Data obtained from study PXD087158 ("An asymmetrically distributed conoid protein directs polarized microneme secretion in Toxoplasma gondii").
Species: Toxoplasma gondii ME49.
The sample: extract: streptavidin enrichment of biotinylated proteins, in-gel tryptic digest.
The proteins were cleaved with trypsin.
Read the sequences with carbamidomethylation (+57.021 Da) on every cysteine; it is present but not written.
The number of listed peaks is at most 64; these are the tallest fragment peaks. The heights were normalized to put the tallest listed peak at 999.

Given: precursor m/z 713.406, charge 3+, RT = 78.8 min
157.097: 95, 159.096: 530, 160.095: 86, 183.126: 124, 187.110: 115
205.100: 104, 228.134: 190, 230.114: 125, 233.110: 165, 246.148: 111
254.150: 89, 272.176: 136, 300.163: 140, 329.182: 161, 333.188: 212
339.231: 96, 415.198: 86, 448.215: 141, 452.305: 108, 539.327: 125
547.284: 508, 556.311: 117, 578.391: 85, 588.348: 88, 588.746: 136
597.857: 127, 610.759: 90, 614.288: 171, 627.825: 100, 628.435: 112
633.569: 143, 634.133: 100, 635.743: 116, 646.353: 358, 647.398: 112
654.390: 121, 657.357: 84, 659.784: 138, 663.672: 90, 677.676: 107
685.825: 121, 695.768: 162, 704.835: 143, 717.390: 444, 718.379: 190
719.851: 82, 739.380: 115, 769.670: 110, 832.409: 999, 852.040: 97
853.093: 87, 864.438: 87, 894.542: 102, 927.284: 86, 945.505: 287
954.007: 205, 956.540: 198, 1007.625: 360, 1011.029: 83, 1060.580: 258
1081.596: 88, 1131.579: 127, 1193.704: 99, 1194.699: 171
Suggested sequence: LNTQVKPLIWIDAVVDTGR
Estimated probability: 99%
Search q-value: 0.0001 | Observed mass: 2137.196 Da
Identified fragments:
157.097: 95 "?", 159.096: 530 "?", 160.095: 86 "?", 183.126: 124 "?", 187.110: 115 "?"
205.100: 104 "?", 228.134: 190 "b_2+", 230.114: 125 "?", 233.110: 165 "?", 246.148: 111 "?"
254.150: 89 "?", 272.176: 136 "?", 300.163: 140 "?", 329.182: 161 "b_3+", 333.188: 212 "y_3+"
339.231: 96 "?", 415.198: 86 "internal WID", 448.215: 141 "y_4+", 452.305: 108 "?", 539.327: 125 "?"
547.284: 508 "y_5+", 556.311: 117 "b_5+", 578.391: 85 "?", 588.348: 88 "b_10-H2O++", 588.746: 136 "?"
597.857: 127 "?", 610.759: 90 "?", 614.288: 171 "?", 627.825: 100 "?", 628.435: 112 "?"
633.569: 143 "?", 634.133: 100 "?", 635.743: 116 "?", 646.353: 358 "y_6+", 647.398: 112 "?"
654.390: 121 "?", 657.357: 84 "?", 659.784: 138 "?", 663.672: 90 "?", 677.676: 107 "?"
685.825: 121 "?", 695.768: 162 "?", 704.835: 143 "?", 717.390: 444 "y_7+", 718.379: 190 "?"
719.851: 82 "?", 739.380: 115 "?", 769.670: 110 "?", 832.409: 999 "y_8+", 852.040: 97 "?"
853.093: 87 "?", 864.438: 87 "?", 894.542: 102 "b_8+", 927.284: 86 "?", 945.505: 287 "y_9+"
954.007: 205 "?", 956.540: 198 "?", 1007.625: 360 "b_9+", 1011.029: 83 "?", 1060.580: 258 "?"
1081.596: 88 "?", 1131.579: 127 "y_10+", 1193.704: 99 "b_10+", 1194.699: 171 "?"